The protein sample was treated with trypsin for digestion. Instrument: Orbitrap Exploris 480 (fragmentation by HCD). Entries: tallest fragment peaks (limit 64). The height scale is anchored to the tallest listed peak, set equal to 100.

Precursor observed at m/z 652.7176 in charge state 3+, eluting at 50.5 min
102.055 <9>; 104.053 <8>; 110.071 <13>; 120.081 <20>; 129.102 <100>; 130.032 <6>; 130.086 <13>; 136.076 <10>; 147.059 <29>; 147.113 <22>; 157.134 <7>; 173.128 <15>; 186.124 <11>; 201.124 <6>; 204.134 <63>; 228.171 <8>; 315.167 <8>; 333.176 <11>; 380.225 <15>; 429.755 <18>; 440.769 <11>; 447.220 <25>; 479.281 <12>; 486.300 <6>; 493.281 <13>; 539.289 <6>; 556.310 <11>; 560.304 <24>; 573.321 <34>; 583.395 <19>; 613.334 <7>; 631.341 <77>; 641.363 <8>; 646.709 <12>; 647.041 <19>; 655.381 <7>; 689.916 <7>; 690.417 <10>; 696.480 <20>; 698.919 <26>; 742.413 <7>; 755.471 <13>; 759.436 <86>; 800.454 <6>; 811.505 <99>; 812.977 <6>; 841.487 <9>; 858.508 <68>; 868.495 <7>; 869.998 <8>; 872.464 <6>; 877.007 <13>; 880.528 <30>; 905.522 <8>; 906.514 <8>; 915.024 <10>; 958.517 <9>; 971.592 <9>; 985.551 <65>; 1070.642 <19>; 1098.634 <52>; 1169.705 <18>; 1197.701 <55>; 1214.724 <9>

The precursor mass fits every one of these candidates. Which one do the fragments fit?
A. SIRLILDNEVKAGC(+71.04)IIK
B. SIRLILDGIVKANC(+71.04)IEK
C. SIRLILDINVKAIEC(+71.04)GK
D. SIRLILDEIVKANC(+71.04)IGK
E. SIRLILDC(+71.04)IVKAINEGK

Answer: E, SIRLILDC(+71.04)IVKAINEGK. Matched b and y ions by option: 8 for A, 8 for B, 10 for C, 10 for D and 26 for E.

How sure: good, 90%
Marked peaks: y1-H2O at 129.10; b7 at 811.51; y7 at 759.44; y6 at 631.34; y8 at 858.51; b8 at 985.55; y2 at 204.13; b10 at 1197.70; b9 at 1098.63; y10^2 at 573.32; b12^2 at 698.92; y4 at 447.22; y5 at 560.30; y1 at 147.11; b6 at 696.48; a9 at 1070.64; parent-NH3^3 at 647.04; b5 at 583.40; a10 at 1169.71; y8^2 at 429.76; y7^2 at 380.23; a2 at 173.13; b13^2 at 755.47; b15^2 at 877.01; y1-NH3 at 130.09; b8^2 at 493.28; parent-H2O^3 at 646.71; y2-H2O at 186.12; y3 at 333.18; b12-NH3^2 at 690.42; Imm-E at 102.06; y9 at 971.59; y8-NH3 at 841.49; y3-H2O at 315.17; b16^2 at 905.52; y15-NH3^2 at 870.00; internal VK at 228.17; y7-NH3 at 742.41; b12-H2O^2 at 689.92; y6-H2O at 613.33; b15-NH3^2 at 868.50; y14^2 at 800.45; b2 at 201.12; y9^2 at 486.30